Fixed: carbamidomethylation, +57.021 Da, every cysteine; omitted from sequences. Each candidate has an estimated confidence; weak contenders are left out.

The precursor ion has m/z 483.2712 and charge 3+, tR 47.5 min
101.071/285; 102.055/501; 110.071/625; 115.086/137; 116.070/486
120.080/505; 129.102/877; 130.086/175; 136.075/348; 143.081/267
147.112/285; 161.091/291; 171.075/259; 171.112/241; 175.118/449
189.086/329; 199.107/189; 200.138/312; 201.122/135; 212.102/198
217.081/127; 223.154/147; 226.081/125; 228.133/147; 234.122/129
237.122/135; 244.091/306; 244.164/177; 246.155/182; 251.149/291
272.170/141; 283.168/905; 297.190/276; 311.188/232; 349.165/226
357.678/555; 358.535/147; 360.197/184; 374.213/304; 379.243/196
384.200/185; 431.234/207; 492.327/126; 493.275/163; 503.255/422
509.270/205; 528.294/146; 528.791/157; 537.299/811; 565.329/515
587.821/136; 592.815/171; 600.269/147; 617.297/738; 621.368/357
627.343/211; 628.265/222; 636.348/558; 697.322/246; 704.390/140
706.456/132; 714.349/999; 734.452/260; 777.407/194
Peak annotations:
101.071: Imm-Q
102.055: Imm-E
110.071: Imm-H
175.118: y1
246.155: y2
311.188: b5++
349.165: y6-NH3++
357.678: y6++
374.213: y3
379.243: b3
492.327: b4
493.275: internal IHIE
503.255: y4
528.791: b9-H2O++
600.269: y5-NH3
617.297: y5
621.368: b5
697.322: y6-NH3
706.456: a6
714.349: y6
734.452: b6
Suggested sequence: KIHIELPNEQAR [confident]
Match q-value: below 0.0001
Protein: 26S proteasome regulatory subunit 10B (PSMC6, A0A671TXD8)
Species: Sparus aurata
Neutral mass: 1446.792 Da
Order not shown by the fragments: K1-H3

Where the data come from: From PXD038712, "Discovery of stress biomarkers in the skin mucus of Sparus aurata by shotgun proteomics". Sample source (organism): Sparus aurata. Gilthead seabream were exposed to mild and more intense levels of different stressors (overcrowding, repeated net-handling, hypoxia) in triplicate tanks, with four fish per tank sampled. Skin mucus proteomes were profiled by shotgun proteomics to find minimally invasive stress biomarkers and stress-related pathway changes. The sample: material: skin mucus; treatment: hypoxia. The enzyme used for digestion was trypsin. Instrument | Q Exactive.